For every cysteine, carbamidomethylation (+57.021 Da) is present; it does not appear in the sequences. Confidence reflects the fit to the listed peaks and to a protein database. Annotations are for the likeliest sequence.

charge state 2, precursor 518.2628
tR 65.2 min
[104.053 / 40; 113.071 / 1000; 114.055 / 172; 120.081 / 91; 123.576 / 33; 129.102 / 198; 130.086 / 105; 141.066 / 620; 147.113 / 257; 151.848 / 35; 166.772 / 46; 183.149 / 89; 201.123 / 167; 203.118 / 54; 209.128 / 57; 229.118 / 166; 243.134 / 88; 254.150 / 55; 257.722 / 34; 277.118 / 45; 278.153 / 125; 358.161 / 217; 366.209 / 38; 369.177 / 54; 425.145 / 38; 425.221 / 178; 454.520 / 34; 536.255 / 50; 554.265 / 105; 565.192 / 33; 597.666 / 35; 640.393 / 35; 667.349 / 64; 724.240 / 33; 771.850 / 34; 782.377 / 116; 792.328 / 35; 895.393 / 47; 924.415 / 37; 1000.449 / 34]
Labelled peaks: 104.053 -> M immonium; 113.071 -> a1; 120.081 -> F immonium; 129.102 -> y1-H2O; 130.086 -> y1-NH3; 141.066 -> b1; 147.113 -> y1; 201.123 -> internal LD-CO; 229.118 -> internal LD; 243.134 -> internal IE; 254.150 -> b2; 277.118 -> internal EF; 278.153 -> y2; 358.161 -> internal DIE; 369.177 -> b3; 425.221 -> y3; 536.255 -> y4-H2O; 554.265 -> y4; 667.349 -> y5; 782.377 -> y6
Peptide call: (+43.01)-PLDIEFMK 75% or (+43.01)-PLDLEFMK 25%
Measured neutral mass: 1034.511 Da

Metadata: Species sampled: Homo sapiens. Recorded for this sample: clinical group: histologically normal; time: adult; material: monocytes; extract: basic reversed-phase peptide fractionation; method: basic reversed-phase fractionation, LTQ Orbitrap Velos; fraction: 23. Protease for the digest: trypsin. Fragmentation method: HCD.